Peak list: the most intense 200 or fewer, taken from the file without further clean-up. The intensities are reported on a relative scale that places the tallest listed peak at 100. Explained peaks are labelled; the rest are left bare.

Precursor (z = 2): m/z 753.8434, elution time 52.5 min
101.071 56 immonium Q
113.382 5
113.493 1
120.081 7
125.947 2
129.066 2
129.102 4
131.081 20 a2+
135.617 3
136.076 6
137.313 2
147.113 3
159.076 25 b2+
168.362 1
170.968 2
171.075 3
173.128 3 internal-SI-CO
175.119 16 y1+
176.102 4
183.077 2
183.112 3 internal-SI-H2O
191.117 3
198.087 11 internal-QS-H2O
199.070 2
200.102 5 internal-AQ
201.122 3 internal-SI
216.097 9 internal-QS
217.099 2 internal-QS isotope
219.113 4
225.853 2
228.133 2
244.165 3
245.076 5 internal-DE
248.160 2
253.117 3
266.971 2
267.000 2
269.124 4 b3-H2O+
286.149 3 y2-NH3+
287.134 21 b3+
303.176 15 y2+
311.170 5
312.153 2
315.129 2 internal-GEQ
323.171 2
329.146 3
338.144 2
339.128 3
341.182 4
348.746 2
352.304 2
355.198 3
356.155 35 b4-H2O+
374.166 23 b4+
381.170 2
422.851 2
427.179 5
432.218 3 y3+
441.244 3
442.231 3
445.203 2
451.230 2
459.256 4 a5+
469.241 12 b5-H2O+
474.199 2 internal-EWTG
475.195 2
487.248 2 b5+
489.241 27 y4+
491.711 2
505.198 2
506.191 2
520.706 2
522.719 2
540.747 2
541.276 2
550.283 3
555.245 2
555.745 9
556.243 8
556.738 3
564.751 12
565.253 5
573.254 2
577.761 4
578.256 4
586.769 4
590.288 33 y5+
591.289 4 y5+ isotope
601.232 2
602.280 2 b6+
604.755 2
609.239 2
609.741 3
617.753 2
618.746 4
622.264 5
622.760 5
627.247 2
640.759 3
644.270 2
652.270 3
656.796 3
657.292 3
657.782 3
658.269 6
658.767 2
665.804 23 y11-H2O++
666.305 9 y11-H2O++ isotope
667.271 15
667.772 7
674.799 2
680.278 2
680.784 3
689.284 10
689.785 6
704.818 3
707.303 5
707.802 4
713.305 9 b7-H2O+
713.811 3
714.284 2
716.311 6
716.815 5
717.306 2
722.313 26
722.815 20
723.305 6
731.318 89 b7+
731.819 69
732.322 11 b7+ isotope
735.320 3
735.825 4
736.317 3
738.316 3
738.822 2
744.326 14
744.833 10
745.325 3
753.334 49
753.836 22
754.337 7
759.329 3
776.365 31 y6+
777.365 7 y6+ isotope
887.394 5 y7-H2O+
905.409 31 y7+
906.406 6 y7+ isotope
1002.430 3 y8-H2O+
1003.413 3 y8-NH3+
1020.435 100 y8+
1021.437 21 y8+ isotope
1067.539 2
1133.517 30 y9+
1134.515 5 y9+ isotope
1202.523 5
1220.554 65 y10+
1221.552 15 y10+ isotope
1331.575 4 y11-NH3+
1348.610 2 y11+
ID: SAQSIDEWTGEQR [99%]
PTMs: none; Calculated mass: 1505.6746 Da; Intensity explained: 59%; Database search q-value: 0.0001

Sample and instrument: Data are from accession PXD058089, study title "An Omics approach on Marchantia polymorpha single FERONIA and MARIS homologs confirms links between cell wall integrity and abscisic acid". Origin (species): Marchantia polymorpha. Experimental condition: run type: fraction series; material: thallus with rhizoids; pooled conditions: Tak-1, Tak-2, Mpfer-1, Mpmri-1; extract: strong cation exchange fractionation; fraction: SCX fraction 5. The proteins were cleaved with trypsin. The instrument in this experiment was Q Exactive Plus; ions were fragmented by HCD.